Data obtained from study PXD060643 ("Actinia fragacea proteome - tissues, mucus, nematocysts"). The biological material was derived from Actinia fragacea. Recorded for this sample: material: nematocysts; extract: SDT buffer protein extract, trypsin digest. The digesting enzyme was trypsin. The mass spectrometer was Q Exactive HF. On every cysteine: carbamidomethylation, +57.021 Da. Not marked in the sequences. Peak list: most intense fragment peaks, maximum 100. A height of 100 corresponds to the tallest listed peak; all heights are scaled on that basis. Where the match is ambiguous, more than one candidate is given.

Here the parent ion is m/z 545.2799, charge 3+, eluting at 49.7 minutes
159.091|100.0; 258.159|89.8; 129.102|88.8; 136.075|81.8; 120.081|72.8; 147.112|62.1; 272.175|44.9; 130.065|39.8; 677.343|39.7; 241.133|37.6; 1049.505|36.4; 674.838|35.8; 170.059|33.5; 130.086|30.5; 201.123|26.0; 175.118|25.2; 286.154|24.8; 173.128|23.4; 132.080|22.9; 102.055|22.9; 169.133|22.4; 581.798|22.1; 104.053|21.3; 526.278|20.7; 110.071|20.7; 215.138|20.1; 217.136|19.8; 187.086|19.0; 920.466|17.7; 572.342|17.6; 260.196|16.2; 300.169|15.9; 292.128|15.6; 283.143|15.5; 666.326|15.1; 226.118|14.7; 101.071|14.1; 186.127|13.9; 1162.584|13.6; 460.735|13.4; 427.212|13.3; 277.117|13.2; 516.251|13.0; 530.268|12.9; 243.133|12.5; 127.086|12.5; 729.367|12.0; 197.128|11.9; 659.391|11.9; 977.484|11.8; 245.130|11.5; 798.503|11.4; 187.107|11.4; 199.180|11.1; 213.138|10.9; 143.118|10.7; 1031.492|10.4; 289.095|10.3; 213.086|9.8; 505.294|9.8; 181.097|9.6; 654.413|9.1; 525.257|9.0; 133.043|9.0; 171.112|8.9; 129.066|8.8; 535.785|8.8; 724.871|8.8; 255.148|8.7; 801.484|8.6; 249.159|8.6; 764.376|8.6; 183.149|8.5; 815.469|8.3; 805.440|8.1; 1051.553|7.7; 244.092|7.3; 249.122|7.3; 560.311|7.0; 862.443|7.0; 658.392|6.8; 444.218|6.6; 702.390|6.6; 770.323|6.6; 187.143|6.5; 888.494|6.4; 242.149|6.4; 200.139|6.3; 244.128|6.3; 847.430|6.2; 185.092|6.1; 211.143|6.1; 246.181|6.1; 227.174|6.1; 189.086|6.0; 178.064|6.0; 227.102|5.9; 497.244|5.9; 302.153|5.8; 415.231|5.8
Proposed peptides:
1. WVWIEDKGDSSALK - confident
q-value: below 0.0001; Residues whose order the peaks leave open: W1-V2, G8-D9, S10-A12
Matched peaks: 159.091 -> immonium W | 258.159 -> a2 | 129.102 -> y1-18 | 147.112 -> y1 | 677.343 -> y7 | 1049.505 -> y10 | 674.838 -> y12(2+) | 130.086 -> y1-17 | 201.123 -> y4-17(2+) | 286.154 -> b2 | 102.055 -> immonium E | 581.798 -> y11(2+) | 920.466 -> y9 | 260.196 -> y2 | 666.326 -> y12-17(2+) | 1162.584 -> y11 | 460.735 -> y9(2+) | 516.251 -> y10-18(2+) | 1031.492 -> y10-18 | 505.294 -> y5 | 525.257 -> y10(2+) | 805.440 -> y8 | 302.153 -> y6-17(2+)